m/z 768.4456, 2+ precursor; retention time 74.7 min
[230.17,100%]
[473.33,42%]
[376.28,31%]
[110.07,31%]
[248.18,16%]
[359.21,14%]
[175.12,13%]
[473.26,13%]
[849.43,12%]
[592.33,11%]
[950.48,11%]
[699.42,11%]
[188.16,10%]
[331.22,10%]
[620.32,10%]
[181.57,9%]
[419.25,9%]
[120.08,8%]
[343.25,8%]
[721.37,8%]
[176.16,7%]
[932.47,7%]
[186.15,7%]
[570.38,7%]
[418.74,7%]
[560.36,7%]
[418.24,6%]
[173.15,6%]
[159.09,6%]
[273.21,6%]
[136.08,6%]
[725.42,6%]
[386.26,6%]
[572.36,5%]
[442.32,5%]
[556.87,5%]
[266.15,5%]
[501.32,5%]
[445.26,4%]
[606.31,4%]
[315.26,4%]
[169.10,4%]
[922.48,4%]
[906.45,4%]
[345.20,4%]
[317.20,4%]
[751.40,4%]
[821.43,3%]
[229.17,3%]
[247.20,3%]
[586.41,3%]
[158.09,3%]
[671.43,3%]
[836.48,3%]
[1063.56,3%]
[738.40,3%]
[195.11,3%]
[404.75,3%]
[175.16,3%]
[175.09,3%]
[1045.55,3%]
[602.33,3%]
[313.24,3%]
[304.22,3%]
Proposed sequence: [TMT6plex]-ENFTQTLPK[TMT6plex] (secure, 99%)
Elemental formula: C64[13C]8H116N14[15N]2O20
Precursor mass error: +0.4 ppm
Matched intensity: 52%
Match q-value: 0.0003
Protein match: Protein FAM171B (Fam171b, Q14CH0)
Protein positions: 579-587
Taxon: Mus musculus
Precursor neutral mass: 1534.877 Da
Stretches of unproven order: none
Marked peaks: 376.28 (y1) | 473.33 (y2) | 586.41 (y3) | 359.21 (b1) | 473.26 (b2) | 620.32 (b3) | 721.37 (b4) | 849.43 (b5) | 950.48 (b6) | 1063.56 (b7) | 932.47 (b6-H2O) | 1045.55 (b7-H2O) | 331.22 (a1) | 445.26 (a2) | 592.33 (a3) | 821.43 (a5) | 922.48 (a6) | 120.08 (immonium F) | 230.17 (intact tag)

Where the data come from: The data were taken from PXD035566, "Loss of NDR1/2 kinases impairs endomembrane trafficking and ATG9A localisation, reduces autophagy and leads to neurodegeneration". Material from Mus musculus was analysed. Recorded for this sample: strain: C57BL/6J background; material: hippocampus; time: postnatal day 20; extract: total proteome (phospho-enrichment flow-through), high-pH reversed-phase fraction; tmt mix: 5 control and 5 Ndr1/2 double knockout hippocampi; fraction: high-pH fraction 4. Proteolysis was carried out with trypsin. Instrument: Orbitrap Eclipse; fragmentation: HCD.